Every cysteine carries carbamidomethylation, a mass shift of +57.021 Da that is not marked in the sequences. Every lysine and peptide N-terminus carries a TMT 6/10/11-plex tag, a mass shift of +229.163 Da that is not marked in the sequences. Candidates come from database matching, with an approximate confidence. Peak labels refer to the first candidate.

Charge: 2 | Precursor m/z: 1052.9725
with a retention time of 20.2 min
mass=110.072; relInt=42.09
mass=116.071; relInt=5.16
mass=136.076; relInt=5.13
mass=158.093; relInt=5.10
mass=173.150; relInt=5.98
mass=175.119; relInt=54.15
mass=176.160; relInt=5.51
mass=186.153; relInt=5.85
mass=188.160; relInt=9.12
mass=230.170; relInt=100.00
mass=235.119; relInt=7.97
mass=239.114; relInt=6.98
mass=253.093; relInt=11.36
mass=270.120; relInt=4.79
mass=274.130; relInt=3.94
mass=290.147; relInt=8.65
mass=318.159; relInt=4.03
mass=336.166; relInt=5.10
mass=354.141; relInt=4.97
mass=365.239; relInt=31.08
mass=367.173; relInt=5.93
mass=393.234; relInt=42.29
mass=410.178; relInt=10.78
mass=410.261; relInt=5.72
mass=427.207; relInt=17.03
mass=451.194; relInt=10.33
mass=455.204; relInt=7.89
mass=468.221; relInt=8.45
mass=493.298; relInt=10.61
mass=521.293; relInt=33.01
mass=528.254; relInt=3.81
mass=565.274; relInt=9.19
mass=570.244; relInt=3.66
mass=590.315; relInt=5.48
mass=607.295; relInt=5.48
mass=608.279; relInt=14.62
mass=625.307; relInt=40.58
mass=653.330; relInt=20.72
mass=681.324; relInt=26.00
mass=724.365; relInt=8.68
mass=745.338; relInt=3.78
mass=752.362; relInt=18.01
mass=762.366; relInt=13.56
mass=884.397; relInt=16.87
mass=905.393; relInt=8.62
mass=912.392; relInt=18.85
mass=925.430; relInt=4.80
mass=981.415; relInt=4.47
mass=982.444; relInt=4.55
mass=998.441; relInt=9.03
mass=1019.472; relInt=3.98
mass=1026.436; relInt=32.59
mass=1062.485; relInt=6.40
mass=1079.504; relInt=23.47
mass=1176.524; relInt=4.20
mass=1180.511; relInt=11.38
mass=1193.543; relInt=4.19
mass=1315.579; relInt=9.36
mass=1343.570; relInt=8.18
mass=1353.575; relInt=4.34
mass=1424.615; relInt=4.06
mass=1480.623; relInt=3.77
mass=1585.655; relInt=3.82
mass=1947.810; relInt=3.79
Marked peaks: 110.072 imm. H; 136.076 imm. Y; 158.093 y1-17; 175.119 y1; 230.170 intact tag; 235.119 internal HP; 239.114 internal TH; 253.093 internal HD; 290.147 y2; 318.159 internal HPT-18; 336.166 internal HPT; 354.141 internal THD; 365.239 a1; 393.234 b1; 410.178 y3-17; 427.207 y3; 451.194 internal PTHD; 455.204 internal PGYH; 493.298 a2; 521.293 b2; 528.254 y4; 607.295 y5-18; 608.279 y5-17; 625.307 y5; 653.330 a3; 681.324 b3; 724.365 a4; 745.338 y6-17; 752.362 b4; 762.366 y6; 884.397 a5; 912.392 b5; 925.430 y7; 982.444 y8; 998.441 a6; 1026.436 b6; 1062.485 y9-17; 1079.504 y9; 1176.524 y10-17; 1180.511 b8; 1193.543 y10; 1315.579 a9; 1343.570 b9; 1353.575 y11; 1424.615 y12; 1480.623 b10
Leading candidate: YQCACNPGYHPTHDR (very strong)
Modifications: only the fixed ones
Molecular formula: C86[13C]4H130N27[15N]O27S2
Calculated mass: 2103.9206 Da
Mass error: +4.7 ppm
Bond coverage: 14 of 14
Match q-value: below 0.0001
From protein: Fibrillin-1 (Fbn1, Q61554)
Observed mass: 2103.930 Da

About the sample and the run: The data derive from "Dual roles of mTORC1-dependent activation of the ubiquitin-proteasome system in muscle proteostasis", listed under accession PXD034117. The sample comes from Mus musculus. Recorded for this sample: material: skeletal muscle. Digested with trypsin. Recorded on Q Exactive HF.